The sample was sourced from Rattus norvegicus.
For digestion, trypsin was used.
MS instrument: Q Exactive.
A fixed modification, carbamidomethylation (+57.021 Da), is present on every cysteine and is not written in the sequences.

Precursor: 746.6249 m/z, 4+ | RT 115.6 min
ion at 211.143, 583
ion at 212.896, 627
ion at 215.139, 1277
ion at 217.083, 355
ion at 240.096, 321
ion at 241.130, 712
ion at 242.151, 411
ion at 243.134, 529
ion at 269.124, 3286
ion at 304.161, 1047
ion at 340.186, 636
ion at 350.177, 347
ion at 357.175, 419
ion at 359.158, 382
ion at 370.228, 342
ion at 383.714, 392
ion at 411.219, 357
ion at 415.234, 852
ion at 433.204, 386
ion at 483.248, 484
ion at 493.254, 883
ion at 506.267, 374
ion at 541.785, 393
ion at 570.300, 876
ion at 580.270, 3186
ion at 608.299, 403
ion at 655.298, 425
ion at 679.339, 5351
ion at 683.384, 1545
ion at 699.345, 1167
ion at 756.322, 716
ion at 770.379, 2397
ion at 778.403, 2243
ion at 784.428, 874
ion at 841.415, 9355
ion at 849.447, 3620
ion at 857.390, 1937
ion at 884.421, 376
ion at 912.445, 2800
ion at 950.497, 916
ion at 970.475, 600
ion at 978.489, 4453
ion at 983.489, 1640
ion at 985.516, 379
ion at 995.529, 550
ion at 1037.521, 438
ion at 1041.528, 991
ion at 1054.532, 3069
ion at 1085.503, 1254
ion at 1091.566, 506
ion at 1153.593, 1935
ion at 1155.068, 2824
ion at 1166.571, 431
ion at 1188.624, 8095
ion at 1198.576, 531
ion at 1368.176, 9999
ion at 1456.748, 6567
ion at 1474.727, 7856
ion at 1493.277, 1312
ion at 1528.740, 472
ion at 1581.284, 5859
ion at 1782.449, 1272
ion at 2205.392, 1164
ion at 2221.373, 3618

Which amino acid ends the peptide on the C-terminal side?
Arginine, i.e. R.

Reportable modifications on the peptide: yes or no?
No, there is none to report.

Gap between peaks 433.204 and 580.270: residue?
The spacing of 147.066 matches phenylalanine (F), whose residue mass is 147.068.

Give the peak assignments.
y2 +ER	304.161
y3 +E	433.204
y4 +F	580.270
y5 +V	679.339
y6 +V	778.403
y7 +A	849.447
y8 +E	978.489
y9 +L	1091.566
y10 +P	1188.624
y13 +PGN	1456.748
b7	699.345
b7^2	350.177
b8 +A	770.379
b9 +A	841.415
b10 +A	912.445
b11 +A	983.489
b12 +A	1054.532
b13 +V	1153.593
b2-NH3	269.124
b11-H2O^2	483.248
int(PL)	211.143
int(LE-CO)	215.139
int(SE)	217.083
int(AAV)	242.151
int(LE)	243.134
int(PLE)	340.186
int(PGNPLE)	608.299

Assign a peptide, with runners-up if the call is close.
EREAAAAAAAAAVASSEPGNPLEAVVFEER
Est. probability: 99%

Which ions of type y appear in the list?
y2, y3, y4, y5, y6, y7, y8, y9, y10 and y13.

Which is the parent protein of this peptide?
Tyrosine 3-monooxygenase (Th, P04177), residues 48 to 77.